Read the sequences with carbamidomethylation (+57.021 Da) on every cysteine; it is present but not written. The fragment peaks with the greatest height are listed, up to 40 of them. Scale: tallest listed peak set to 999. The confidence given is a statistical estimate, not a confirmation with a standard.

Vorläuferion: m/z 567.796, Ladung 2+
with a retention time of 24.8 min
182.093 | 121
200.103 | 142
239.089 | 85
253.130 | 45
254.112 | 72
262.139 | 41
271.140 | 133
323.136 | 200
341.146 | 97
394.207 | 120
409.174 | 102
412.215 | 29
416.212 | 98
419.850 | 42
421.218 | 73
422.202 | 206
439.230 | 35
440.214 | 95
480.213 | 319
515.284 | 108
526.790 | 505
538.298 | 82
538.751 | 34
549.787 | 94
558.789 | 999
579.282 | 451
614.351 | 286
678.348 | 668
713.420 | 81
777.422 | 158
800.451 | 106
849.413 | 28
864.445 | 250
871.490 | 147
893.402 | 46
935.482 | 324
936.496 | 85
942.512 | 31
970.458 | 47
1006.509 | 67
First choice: QAASVVVAM[Oxidation]DK, high, 99%
PTMs: oxidation on M9; Calculated mass: 1133.5751 Da; Bond coverage: 9 of 10; Protein match: Interleukin-1 beta (IL1B, P01584); Order taken from the database: D10-K11
Marked peaks:
182.093 | 121 = b2-H2O
200.103 | 142 = b2
239.089 | 85 = unassigned
253.130 | 45 = b3-H2O
254.112 | 72 = b3-NH3
262.139 | 41 = y2
271.140 | 133 = b3
323.136 | 200 = unassigned
341.146 | 97 = b4-NH3
394.207 | 120 = unassigned
409.174 | 102 = y3
412.215 | 29 = unassigned
416.212 | 98 = y4-CH4SO
419.850 | 42 = unassigned
421.218 | 73 = unassigned
422.202 | 206 = unassigned
439.230 | 35 = b5-H2O
440.214 | 95 = b5-NH3
480.213 | 319 = y4
515.284 | 108 = y5-CH4SO
526.790 | 505 = unassigned
538.298 | 82 = b6-H2O
538.751 | 34 = unassigned
549.787 | 94 = unassigned
558.789 | 999 = precursor-H2O 2+
579.282 | 451 = y5
614.351 | 286 = y6-CH4SO
678.348 | 668 = y6
713.420 | 81 = y7-CH4SO
777.422 | 158 = y7
800.451 | 106 = y8-CH4SO
849.413 | 28 = unassigned
864.445 | 250 = y8
871.490 | 147 = y9-CH4SO
893.402 | 46 = unassigned
935.482 | 324 = y9
936.496 | 85 = unassigned
942.512 | 31 = unassigned
970.458 | 47 = b10-H2O
1006.509 | 67 = y10

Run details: Derived from Homo sapiens. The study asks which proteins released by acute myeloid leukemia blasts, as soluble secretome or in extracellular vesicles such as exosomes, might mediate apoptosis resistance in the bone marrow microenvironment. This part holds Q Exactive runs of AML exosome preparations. Sample conditions: material: exosomes (extracellular vesicles) from AML blasts; clinical group: acute myeloid leukemia; method: LC-MS/MS, Q Exactive. The proteins underwent trypsin digestion. Fragmentation method: HCD.